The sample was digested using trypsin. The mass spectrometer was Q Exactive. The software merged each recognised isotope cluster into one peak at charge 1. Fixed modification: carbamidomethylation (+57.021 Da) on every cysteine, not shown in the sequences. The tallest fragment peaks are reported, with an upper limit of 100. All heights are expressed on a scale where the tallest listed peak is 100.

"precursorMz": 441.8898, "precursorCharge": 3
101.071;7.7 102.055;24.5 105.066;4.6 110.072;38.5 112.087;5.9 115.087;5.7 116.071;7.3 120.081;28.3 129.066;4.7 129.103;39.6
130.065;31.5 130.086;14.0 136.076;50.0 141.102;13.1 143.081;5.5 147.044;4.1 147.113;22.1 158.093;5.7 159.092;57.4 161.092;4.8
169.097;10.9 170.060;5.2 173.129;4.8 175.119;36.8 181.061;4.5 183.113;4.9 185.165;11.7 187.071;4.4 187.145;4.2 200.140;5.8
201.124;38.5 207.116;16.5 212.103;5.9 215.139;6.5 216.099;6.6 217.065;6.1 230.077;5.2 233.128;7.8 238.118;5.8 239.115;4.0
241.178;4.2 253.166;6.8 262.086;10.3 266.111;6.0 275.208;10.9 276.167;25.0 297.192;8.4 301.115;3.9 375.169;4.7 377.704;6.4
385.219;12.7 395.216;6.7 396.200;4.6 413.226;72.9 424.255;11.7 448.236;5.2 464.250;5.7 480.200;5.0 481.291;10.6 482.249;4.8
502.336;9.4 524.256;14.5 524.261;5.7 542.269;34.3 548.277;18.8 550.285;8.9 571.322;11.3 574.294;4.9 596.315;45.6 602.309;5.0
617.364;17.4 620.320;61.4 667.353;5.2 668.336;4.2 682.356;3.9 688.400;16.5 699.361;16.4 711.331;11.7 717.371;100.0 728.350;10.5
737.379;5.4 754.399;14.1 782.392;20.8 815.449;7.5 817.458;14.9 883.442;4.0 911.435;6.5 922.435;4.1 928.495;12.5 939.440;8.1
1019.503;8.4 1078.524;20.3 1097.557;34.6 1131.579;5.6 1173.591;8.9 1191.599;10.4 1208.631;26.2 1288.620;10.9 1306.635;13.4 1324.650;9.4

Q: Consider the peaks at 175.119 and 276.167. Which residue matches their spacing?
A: Observed 101.048, residue mass 101.048, matched to threonine (T).

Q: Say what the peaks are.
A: {"y1 +R": 175.119, "y2 +T": 276.167, "y3 +H": 413.226, "y3++": 207.116, "y4 +E": 542.269, "y5 +W": 728.350, "y7 +PN": 939.440, "y8++ +R": 548.277, "y9 +I": 1208.631, "b3 +DIR": 385.219, "b5 +PN": 596.315, "b6 +W": 782.392, "b7 +E": 911.435, "y1-NH3": 158.093, "y3-H2O": 395.216, "y3-NH3": 396.200, "y4-H2O": 524.256, "y8-NH3": 1078.524, "y9-NH3": 1191.599, "b4-NH3++": 233.128, "a2": 201.124, "a6": 754.399, "a7": 883.442, "IRPN internal": 481.291, "imm. E": 102.055, "imm. H": 110.072, "imm. R-NH3": 112.087, "imm. W": 159.092}

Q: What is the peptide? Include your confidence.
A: DIRPNWEHTR
Confidence in the match: 99%

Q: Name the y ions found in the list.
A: y1, y2, y3, y4, y5, y7, y8 and y9.

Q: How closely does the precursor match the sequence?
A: The calculated m/z equals 441.8899; accordingly, the error equals -0.3 ppm.

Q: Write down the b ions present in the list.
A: b3, b5, b6 and b7.